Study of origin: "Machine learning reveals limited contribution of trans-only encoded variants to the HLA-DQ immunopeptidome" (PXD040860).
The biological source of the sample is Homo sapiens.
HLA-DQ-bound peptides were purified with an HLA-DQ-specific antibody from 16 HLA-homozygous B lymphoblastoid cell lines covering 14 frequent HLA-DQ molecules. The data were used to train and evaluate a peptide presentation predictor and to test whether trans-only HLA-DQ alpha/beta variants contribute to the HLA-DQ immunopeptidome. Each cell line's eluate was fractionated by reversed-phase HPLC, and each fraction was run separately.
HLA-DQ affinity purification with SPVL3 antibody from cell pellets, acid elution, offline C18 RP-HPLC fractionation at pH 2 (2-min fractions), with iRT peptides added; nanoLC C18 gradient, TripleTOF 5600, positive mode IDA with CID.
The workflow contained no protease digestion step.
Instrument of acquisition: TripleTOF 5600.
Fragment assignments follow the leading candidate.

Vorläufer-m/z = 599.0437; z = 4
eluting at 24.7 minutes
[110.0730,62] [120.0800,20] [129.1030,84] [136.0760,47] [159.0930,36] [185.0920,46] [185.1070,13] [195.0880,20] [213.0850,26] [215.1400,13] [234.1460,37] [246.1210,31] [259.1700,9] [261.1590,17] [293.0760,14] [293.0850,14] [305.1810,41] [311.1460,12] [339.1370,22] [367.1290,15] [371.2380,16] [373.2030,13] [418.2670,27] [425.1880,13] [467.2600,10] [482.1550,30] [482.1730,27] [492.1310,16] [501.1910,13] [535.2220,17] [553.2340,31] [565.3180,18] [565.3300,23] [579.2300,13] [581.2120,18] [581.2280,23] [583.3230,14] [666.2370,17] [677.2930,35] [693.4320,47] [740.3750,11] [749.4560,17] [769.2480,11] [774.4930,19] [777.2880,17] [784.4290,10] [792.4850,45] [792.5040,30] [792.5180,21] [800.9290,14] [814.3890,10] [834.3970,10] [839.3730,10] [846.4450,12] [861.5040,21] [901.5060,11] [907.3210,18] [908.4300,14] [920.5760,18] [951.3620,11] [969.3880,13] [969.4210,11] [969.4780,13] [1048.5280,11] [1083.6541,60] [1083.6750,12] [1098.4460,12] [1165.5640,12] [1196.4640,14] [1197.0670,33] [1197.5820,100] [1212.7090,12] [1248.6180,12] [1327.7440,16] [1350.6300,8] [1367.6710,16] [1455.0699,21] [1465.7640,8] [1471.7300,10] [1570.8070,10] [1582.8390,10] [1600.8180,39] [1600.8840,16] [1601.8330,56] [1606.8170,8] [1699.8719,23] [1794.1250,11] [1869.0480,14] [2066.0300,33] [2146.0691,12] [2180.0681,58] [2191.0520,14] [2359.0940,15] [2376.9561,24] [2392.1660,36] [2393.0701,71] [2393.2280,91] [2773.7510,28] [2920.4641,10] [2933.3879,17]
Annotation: immonium H = 110.07; immonium F = 120.08; y1-H2O = 129.10; immonium Y = 136.08; immonium W = 159.09; a2 = 185.09; b2 = 213.09; y2 = 234.15; y3 = 305.18; b4-H2O = 367.13; y4 = 418.27; b5-H2O = 482.16; y5 = 565.33; y6 = 693.43; y7-H2O = 774.49; y7 = 792.50; y13²⁺ = 800.93; y8 = 920.58; y9 = 1083.65; prec²⁺ = 1197.07; y10 = 1212.71; y11 = 1327.74; y13-H2O = 1582.84; y13 = 1600.82; y13 13C = 1601.83; y14 = 1699.87; y18 = 2066.03
Top hit: DPDGDGHVSWDEYKVKFLASK - confident
Modifications: none | Mass error: +5.1 ppm | Share of listed intensity explained: 39% | Protein match: 45 kDa calcium-binding protein (SDF4, Q9BRK5) | Position in protein: 150-170 | Taxon: Homo sapiens | Stretches of unproven order: D1-P2, G4-H7, S9-W10, S20-K21